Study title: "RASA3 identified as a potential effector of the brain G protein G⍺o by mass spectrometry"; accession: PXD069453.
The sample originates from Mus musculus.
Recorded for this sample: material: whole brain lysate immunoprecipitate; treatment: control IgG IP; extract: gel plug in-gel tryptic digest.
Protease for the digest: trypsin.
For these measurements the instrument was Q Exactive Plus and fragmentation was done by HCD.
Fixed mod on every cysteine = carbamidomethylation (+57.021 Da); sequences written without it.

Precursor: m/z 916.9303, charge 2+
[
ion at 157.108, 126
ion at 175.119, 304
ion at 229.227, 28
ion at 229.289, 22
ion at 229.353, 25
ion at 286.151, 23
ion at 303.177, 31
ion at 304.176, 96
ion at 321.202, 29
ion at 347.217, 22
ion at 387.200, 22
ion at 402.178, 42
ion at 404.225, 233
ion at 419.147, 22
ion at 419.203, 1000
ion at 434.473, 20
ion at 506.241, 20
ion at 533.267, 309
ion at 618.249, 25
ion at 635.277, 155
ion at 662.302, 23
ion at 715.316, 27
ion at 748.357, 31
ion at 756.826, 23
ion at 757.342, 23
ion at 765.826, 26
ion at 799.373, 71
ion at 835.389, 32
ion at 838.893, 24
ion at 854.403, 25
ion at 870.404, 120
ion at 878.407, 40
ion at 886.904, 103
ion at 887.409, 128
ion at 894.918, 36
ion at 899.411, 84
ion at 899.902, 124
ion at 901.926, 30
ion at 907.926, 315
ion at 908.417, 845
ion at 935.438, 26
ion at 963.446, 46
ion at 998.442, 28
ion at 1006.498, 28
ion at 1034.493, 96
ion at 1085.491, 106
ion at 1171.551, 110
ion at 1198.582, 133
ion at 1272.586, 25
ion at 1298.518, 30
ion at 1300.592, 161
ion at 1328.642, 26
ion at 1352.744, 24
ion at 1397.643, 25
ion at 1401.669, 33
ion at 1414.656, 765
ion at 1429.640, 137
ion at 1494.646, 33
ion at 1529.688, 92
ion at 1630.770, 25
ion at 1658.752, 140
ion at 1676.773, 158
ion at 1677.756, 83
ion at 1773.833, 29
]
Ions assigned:
- 175.119: y1
- 303.177: y2
- 404.225: y3
- 533.267: y4
- 662.302: y5
- 799.373: y6
- 870.404: y7
- 1085.491: y9
- 1198.582: y10
- 1414.656: y12
- 1529.688: y13
- 1676.773: y14
- 838.893: y14^2
- 304.176: b2
- 419.203: b3
- 506.241: b4
- 635.277: b5
- 748.357: b6
- 835.389: b7
- 963.446: b8
- 1034.493: b9
- 1171.551: b10
- 1300.592: b11
- 1429.640: b12
- 715.316: b12^2
- 1658.752: b14
- 157.108: y1-H2O
- 286.151: y2-NH3
- 387.200: y3-NH3
- 1397.643: y12-NH3
- 402.178: b3-NH3
- 618.249: b5-NH3
- 756.826: b13-H2O^2
- 757.342: b13-NH3^2
- 1006.498: a9
- 907.926: precursor-H2O^2
- 908.417: precursor-NH3^2
Peptide: RFDSELSQAHEETQR
Est. probability: 0.99
PTMs: none
Molecular formula: C75H117N25O29
Precursor mass error: +0.6 ppm
Matched intensity: 84%
Backbone bonds with an ion: 14 of 14
Protein: Unconventional myosin-XVIIIa (Myo18a, Q9JMH9)
Residues: 1458-1472
Residues whose order the peaks leave open: none